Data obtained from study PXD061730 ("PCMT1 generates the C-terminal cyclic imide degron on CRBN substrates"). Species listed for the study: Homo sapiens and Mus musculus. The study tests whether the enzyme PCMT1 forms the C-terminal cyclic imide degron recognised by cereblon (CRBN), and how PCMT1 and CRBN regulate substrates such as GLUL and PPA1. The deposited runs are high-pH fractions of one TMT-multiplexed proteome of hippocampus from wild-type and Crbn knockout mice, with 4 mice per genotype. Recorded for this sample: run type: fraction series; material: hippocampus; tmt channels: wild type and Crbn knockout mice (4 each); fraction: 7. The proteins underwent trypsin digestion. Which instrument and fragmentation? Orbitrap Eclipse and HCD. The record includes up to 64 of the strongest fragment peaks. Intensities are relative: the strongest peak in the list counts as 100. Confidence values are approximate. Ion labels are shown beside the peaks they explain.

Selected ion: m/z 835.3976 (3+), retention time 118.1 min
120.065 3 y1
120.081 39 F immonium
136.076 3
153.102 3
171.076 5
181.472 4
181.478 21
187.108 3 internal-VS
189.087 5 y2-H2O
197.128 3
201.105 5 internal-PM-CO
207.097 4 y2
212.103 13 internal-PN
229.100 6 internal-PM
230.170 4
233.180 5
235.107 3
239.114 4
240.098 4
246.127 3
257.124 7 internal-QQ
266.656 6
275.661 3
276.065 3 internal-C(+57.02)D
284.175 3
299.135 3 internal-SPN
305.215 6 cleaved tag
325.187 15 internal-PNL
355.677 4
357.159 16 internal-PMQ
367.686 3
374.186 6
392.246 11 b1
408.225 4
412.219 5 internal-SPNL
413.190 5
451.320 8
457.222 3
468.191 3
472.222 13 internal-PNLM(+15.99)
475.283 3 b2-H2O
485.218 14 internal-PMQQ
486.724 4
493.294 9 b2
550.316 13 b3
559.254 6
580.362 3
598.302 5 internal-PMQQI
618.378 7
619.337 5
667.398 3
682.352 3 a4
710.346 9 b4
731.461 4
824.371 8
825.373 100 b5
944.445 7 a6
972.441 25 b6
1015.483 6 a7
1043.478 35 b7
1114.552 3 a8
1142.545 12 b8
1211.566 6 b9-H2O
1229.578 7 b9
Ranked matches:
  (+304.21)-STGC(+57.02)DFAVSPNLM(+15.99)PMQQIST, possible, 60%
  (+304.21)-STGC(+57.02)DFAVSPNLMPM(+15.99)QQIST, possible, 40%
The fragments leave the site open.
Protein: Succinyl-CoA:3-ketoacid coenzyme A transferase 1, mitochondrial (Oxct1, Q9D0K2)